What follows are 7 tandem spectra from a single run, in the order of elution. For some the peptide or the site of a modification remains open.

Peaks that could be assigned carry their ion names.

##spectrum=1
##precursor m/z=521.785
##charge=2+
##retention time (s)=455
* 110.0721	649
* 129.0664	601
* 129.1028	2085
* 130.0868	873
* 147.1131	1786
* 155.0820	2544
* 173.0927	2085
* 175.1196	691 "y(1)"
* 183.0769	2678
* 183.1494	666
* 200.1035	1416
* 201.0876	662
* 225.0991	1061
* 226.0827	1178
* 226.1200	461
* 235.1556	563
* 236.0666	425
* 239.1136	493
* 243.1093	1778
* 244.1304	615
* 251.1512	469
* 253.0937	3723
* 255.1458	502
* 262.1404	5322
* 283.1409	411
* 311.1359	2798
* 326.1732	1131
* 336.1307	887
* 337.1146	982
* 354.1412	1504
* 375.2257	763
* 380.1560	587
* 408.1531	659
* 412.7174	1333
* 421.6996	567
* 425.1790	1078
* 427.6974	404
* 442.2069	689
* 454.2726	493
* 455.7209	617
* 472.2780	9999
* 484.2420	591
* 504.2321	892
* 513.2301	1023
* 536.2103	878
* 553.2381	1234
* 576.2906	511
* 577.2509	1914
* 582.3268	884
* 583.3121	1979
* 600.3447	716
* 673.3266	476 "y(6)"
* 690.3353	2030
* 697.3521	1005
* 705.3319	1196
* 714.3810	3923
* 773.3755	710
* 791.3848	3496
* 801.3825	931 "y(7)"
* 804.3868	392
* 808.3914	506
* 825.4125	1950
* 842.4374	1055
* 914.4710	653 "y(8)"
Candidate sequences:
1) KLQESAPNR (80%)
2) other (20%)

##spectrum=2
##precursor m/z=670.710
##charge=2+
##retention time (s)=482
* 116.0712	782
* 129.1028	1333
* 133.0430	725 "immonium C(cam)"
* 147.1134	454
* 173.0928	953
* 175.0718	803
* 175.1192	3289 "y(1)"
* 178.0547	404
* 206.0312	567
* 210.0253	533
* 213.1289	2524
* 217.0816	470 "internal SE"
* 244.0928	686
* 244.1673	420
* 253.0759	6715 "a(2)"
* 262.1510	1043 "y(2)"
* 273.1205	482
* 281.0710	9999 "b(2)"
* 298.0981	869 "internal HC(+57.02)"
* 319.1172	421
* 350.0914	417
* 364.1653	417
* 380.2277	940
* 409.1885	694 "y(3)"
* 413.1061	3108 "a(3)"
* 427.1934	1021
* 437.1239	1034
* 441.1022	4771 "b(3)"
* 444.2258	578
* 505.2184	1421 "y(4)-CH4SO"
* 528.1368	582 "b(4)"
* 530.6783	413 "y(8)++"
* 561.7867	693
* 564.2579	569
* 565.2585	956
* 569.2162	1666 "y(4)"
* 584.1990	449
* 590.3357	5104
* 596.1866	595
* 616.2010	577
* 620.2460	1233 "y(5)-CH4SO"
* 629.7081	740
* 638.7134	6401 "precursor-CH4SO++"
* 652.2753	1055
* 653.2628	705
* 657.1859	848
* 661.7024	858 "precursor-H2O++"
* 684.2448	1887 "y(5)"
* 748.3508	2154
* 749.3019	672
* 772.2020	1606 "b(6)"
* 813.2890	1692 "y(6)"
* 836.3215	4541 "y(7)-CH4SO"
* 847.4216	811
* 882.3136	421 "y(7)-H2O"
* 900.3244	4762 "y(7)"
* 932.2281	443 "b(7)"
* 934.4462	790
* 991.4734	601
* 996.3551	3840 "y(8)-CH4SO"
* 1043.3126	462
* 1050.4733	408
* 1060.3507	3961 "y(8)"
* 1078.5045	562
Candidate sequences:
1) C(+39.99)HC(+57.02)SEDC(+57.02)M(+15.99)SR (75%)
2) other (25%)

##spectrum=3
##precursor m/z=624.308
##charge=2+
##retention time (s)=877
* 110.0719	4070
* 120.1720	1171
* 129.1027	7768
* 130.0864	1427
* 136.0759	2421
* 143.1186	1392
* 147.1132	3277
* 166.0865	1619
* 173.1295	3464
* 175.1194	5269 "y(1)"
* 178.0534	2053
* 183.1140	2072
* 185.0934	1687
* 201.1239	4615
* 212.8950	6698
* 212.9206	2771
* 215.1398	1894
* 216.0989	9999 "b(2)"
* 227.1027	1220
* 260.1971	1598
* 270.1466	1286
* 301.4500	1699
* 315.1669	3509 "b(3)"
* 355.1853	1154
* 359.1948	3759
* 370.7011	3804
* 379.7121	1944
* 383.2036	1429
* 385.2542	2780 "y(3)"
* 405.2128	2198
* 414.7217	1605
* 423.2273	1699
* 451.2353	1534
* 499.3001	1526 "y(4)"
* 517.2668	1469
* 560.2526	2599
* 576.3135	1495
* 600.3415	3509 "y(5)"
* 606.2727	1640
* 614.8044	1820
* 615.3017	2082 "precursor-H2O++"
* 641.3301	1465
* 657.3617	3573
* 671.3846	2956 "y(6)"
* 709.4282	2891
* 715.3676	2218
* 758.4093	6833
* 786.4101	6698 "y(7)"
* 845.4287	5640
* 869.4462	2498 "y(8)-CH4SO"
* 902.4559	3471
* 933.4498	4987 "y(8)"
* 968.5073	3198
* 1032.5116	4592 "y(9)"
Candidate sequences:
1) SQVM(+15.99)DATNPIR (99%)
Chemical formula: C50H86N16O19S

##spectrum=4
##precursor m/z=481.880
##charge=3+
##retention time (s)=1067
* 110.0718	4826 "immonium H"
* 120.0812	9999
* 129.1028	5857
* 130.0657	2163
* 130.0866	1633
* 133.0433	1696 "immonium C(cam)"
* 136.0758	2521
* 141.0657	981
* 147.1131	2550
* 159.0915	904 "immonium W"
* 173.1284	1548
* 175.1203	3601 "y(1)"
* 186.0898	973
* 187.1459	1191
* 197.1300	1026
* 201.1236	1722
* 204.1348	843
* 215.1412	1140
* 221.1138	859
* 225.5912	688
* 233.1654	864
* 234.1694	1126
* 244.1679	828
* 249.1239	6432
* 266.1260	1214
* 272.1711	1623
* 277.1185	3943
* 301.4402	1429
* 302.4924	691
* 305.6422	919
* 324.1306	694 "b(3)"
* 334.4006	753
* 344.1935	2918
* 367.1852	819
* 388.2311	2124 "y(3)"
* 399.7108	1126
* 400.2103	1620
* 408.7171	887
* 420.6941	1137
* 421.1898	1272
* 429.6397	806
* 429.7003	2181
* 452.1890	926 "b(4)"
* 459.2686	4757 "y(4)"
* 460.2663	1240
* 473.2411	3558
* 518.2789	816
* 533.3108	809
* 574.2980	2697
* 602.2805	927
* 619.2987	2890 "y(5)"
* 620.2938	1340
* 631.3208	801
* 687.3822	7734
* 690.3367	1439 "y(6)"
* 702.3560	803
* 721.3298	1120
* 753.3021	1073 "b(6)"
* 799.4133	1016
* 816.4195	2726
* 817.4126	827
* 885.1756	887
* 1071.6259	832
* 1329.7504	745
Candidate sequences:
1) GEHQWDAC(+57.02)ANVR isolated at M+1 (99%)
Chemical formula: C59H87N21O20S

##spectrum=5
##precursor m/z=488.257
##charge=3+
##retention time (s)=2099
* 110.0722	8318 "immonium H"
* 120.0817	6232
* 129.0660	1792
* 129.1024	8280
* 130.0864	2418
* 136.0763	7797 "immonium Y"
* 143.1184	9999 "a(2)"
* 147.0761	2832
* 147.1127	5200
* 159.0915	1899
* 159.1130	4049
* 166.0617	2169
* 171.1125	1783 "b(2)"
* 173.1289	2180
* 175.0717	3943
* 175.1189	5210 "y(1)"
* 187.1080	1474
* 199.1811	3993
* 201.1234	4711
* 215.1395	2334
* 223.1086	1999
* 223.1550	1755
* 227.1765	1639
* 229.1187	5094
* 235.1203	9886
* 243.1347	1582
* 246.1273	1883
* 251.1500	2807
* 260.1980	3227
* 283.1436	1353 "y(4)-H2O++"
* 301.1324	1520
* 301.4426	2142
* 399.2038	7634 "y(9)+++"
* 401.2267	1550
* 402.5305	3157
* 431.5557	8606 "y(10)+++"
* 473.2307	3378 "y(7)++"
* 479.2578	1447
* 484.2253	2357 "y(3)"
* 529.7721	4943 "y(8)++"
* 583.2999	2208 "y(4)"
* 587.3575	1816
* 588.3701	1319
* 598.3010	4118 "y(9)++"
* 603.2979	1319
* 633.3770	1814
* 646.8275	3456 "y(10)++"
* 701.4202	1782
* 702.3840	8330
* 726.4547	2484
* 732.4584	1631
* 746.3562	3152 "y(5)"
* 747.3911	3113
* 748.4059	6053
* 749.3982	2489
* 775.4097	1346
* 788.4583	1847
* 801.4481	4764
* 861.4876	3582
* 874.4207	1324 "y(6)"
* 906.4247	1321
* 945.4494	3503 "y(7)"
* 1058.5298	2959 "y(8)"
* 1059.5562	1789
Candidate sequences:
1) GIPHLAQYVH(+57.02)DR (50%)
2) GIPHLAQYVHD(+57.02)R (20%)
3) other (30%)
The fragments leave the site open.

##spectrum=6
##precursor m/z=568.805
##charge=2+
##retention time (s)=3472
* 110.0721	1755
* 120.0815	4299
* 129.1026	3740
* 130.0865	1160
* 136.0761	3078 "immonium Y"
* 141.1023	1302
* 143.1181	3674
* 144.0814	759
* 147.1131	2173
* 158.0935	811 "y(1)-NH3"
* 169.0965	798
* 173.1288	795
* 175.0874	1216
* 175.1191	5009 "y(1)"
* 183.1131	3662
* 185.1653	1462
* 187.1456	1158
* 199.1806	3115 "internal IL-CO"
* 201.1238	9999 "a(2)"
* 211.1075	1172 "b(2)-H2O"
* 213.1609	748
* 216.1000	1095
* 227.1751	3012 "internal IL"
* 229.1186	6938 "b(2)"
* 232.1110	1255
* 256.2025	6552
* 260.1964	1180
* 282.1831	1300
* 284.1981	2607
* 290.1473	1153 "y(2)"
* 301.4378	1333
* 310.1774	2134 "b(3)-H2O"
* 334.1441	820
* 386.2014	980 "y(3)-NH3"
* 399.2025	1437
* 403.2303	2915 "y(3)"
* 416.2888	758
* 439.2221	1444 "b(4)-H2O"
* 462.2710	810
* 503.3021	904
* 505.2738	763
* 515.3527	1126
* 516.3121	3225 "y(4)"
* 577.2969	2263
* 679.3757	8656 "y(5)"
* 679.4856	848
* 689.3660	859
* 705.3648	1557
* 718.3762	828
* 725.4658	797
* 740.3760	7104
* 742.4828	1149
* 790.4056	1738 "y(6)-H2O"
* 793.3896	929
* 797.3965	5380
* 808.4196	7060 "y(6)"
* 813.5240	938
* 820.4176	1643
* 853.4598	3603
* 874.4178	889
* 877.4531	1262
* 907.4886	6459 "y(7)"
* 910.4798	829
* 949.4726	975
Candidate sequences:
1) EVVEYILDR isolated at M+1 (99%)
Chemical formula: C51H82N12O17

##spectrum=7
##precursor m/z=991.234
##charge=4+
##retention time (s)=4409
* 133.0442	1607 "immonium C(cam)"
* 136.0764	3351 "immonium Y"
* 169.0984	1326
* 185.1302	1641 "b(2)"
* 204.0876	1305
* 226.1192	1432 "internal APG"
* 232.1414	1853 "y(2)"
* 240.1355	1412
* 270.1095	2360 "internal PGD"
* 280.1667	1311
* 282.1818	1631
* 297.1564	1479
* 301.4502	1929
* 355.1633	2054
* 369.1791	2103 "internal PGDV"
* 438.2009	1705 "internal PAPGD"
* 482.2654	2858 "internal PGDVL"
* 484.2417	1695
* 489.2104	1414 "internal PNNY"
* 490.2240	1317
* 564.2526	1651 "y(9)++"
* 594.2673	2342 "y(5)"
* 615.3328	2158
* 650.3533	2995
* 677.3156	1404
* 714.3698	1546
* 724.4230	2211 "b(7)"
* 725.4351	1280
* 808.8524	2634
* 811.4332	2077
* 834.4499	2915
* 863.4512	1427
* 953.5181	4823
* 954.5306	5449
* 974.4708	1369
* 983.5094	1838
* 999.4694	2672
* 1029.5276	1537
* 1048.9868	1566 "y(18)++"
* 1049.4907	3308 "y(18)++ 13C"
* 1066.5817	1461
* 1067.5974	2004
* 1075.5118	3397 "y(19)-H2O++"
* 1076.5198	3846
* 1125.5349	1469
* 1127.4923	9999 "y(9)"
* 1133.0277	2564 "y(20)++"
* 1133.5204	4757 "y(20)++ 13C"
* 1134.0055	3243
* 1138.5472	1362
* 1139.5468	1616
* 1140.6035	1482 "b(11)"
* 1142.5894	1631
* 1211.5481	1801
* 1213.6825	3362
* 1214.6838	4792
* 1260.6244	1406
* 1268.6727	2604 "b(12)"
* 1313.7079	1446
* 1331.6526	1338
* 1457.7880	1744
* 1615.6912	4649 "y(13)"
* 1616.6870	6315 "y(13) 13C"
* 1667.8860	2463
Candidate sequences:
1) LAEPVTLSDTIQLGC(+57.02)VPAPGDVLPNNYPC(+57.02)YISGW(+31.99)GR (40%)
2) other (60%)

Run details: Organism(s): Danio rerio. Label-free proteomics of the zebrafish gastrointestinal tract to identify proteins underlying sexual dimorphism in digestion, absorption and drug metabolism. Sample conditions: material: gastrointestinal tract. Protein digestion was performed with trypsin. Instrument and fragmentation method: Q Exactive HF, HCD.